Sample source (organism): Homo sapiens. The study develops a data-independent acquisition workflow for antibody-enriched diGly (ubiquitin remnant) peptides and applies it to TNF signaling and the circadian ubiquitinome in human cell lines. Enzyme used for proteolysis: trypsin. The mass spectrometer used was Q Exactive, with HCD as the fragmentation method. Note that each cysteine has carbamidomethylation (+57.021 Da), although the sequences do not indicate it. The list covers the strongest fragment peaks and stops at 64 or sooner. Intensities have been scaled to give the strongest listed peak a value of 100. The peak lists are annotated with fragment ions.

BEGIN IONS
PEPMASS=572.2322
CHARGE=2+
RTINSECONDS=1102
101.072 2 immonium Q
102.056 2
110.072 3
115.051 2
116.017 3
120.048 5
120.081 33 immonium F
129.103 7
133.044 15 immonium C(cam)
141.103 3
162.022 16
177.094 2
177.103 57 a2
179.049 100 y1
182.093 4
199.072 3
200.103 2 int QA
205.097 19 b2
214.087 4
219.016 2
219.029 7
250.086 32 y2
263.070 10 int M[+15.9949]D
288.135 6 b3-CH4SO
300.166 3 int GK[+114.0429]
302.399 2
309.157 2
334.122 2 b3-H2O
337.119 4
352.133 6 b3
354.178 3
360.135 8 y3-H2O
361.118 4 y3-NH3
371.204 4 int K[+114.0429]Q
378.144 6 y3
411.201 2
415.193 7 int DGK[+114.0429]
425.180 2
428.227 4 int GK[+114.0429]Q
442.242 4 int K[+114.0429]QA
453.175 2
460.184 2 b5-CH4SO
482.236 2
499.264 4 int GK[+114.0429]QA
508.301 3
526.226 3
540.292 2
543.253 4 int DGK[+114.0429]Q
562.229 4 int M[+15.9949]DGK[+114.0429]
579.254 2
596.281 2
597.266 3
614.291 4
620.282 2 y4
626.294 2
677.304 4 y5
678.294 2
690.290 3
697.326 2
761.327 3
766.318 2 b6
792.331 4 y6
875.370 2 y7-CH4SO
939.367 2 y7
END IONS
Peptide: GFM[+15.9949]DGK[+114.0429]QAC
Confidence: 99%
Chemical formula: C45H70N14O17S2 | Calculated monoisotopic mass: 1142.4485 Da | Share of listed intensity explained: 76% | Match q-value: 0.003 | Measured neutral mass: 1142.450 Da | Cleavage: one end was not made by the enzyme | Order taken from the database: G1-F2